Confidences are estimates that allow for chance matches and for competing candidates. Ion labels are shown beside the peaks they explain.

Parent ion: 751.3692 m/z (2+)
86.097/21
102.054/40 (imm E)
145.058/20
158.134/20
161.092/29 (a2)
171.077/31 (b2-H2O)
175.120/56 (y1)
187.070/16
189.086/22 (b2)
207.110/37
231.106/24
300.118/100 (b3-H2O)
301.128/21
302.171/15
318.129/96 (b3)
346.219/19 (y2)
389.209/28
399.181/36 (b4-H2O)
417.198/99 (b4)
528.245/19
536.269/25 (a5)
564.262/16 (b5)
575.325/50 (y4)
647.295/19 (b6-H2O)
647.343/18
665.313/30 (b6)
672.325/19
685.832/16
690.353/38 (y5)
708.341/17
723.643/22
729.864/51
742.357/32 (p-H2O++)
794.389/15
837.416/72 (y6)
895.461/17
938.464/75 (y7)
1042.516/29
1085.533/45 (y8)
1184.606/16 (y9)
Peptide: TSEVFTFDTQK[+43.0058]R (90%)
Calculated monoisotopic mass: 1500.7209 Da | Precursor mass error: +2.0 ppm | Intensity explained: 69% | Cleavages seen: 9 of 11 | Taxon: Haloferax mediterranei | Neutral mass: 1500.724 Da | Order taken from the database: T1-S2, T9-Q10

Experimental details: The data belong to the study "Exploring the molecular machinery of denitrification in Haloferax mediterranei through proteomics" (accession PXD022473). The sample analysed here came from Haloferax mediterranei ATCC 33500. Experimental condition: strain: R-4 (ATCC 33500); material: membrane fraction (detergent micelles); genotype: wild type; treatment: anaerobic with 50 mM nitrate (denitrifying); time: 6 days anaerobic incubation; medium: 20% salt water with 0.5% yeast extract; extract: Triton X-100 solubilised membrane proteins; method: reversed-phase peptide LC, positive ESI QTOF, Auto MS/MS. The protease here was trypsin. Method used for fragmentation: CID.